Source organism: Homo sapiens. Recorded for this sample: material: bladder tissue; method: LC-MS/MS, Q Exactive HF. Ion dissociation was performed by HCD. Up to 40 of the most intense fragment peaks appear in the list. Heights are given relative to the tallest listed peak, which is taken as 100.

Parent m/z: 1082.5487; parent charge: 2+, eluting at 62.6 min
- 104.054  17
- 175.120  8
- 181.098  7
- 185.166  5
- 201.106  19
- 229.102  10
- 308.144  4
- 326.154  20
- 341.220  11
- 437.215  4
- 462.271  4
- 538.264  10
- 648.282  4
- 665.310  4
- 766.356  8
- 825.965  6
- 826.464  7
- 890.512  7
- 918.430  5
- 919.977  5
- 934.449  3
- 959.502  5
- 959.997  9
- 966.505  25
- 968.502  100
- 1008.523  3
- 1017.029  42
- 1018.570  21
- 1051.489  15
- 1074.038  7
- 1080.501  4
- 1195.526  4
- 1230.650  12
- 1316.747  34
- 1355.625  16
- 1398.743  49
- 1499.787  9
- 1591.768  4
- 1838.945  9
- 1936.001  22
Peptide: MPPPNQTPAPDQPFALSTVR
Match probability: 0.99
Modified residues: none
Chemical formula: C96H150N26O29S
Monoisotopic mass: 2163.0783 Da
Mass error: +2.1 ppm
Share of listed intensity explained: 75%
Cleavages seen: 10 of 19
Protein's organism: Homo sapiens
Measured neutral mass: 2163.083 Da
Fragment assignments: 175.12 is y1; 462.27 is y4; 890.51 is y8; 1018.57 is y9; 1230.65 is y11; 1398.74 is y13; 1499.79 is y14; 1838.95 is y17; 919.98 is y17^2; 1936.00 is y18; 968.50 is y18^2; 1017.03 is y19^2; 229.10 is b2; 326.15 is b3; 665.31 is b6; 766.36 is b7; 934.45 is b9; 959.50 is y18-H2O^2; 960.00 is y18-NH3^2; 1008.52 is y19-NH3^2; 308.14 is b3-H2O; 648.28 is b6-NH3; 201.11 is a2; 1074.04 is prec-NH3^2; 437.22 is int(PPNQ); 538.26 is int(PPNQT); 104.05 is Imm-M